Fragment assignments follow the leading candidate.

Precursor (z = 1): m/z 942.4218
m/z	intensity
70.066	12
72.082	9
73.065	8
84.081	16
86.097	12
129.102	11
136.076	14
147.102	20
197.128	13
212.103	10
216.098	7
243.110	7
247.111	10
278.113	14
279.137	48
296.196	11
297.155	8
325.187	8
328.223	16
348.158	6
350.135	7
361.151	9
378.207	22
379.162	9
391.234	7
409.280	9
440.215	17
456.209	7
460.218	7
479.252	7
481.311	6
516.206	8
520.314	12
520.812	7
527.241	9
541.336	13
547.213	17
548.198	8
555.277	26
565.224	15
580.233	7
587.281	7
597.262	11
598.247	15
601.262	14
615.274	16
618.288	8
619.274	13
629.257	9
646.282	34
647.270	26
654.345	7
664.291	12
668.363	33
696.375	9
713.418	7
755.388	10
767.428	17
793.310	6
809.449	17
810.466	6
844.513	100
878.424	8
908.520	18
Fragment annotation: imm(V) (72.082); imm(L/I) (86.097); imm(Y) (136.076); y2 (279.137); TVM[+15.9949] internal (348.158); b3 (350.135); YNT-18 internal (361.151); y3 (378.207); YNT internal (379.162); y4 (479.252); b5-18 (547.213); b5-17 (548.198); b5 (565.224); b6-18 (646.282); b6-17 (647.270); b6 (664.291); b7-18 (793.310); p-64 (878.424)
Peptide call: GEYNTVM[+15.9949]L (confidence 0.99)
Modifications: oxidation on M7
Calculated mass: 941.4164 Da
Precursor mass error: -2.0 ppm
Matched intensity: 30%
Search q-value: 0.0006
Protein match: Thioredoxin reductase 1, cytoplasmic (TXNRD1, Q16881)
Observed mass: 941.415 Da
Order not fixed by the main ion series: G1-Y3, M7-L8

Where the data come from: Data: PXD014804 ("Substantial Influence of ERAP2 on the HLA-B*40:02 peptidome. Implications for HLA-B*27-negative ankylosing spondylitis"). The sample is from Homo sapiens. These peptides were analyzed without prior protease digestion. How were the spectra acquired? On Q Exactive, using HCD.